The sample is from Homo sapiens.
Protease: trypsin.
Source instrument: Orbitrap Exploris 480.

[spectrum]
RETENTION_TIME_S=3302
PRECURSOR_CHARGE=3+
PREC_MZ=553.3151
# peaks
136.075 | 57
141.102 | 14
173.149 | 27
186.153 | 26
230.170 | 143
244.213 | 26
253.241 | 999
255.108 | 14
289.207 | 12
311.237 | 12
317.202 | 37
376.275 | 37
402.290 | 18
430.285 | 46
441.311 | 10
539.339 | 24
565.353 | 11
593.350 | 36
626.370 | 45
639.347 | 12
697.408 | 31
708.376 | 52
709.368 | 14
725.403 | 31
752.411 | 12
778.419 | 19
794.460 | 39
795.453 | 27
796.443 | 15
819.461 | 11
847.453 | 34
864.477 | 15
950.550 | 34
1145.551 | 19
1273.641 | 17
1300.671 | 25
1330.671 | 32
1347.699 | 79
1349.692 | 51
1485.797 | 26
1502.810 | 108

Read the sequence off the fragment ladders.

Neutral precursor mass: 1656.923 Da, from m/z 553.3151 at charge 3+.

The y series is read from the C-terminus and starts from water plus a proton (19.018):
y1 376.275: +357.257 = K(+229.16)
y2 539.339: +163.064 = Y
y3 626.370: +87.031 = S
y4 697.408: +71.038 = A
y5 794.460: +97.052 = P
From the last y ion to the intact peptide (MH+): 863.47 = a gap of unknown composition

b-ion series, N-terminus onward, starting at 1.007 (a proton):
b1 317.202: +316.195 = S with the terminal +229.16
b2 430.285: +113.083 = L/I
b3 593.350: +163.065 = Y
b4 708.376: +115.026 = D
b5 864.477: +156.101 = R

The matched sequence, [TMT6plex]-SLYDRPASYK[TMT6plex], has a theoretical mass of 1656.924 Da. These steps cannot tell L from I.

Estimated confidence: 99%
Peak assignments: 376.275 [y1]; 539.339 [y2]; 626.370 [y3]; 697.408 [y4]; 794.460 [y5]; 317.202 [b1]; 430.285 [b2]; 593.350 [b3]; 708.376 [b4]; 864.477 [b5]; 847.453 [b5-NH3]; 289.207 [a1]; 402.290 [a2]; 565.353 [a3]; 136.075 [imm. Y]; 230.170 [intact tag]